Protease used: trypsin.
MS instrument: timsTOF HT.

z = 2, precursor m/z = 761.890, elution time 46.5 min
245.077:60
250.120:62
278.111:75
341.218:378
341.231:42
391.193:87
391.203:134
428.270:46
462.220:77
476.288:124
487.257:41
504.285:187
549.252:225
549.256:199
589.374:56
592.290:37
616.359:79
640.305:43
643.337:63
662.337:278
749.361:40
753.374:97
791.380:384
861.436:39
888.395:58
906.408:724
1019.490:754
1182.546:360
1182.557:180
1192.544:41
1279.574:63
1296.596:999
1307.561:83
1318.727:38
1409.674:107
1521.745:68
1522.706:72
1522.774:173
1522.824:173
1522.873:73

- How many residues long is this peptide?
  Number of residues: 13.

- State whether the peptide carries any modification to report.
  No modification to report.

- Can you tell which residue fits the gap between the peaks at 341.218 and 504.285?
  Difference 163.067, in line with tyrosine (Y) (residue mass 163.063).

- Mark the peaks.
  462.22 is y4; 549.25 is y5 +S; 662.34 is y6 +L; 791.38 is y7 +E; 906.41 is y8 +D; 1019.49 is y9 +L; 1182.56 is y10 +Y; 1296.60 is y11 +N; 1409.67 is y12 +I; 341.22 is b3 +IIN; 504.29 is b4 +Y; 861.44 is b7 +LDE; 888.40 is y8-H2O; 1279.57 is y11-NH3; 487.26 is b4-NH3; 476.29 is a4; 753.37 is precursor-NH3^2; 1522.77 is precursor; 245.08 is int(DE)

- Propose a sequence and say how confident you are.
  IINYLDELSDEAK
ID confidence: confident, 99%

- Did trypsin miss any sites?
  The peptide contains none.

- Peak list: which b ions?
  b3, b4 and b7.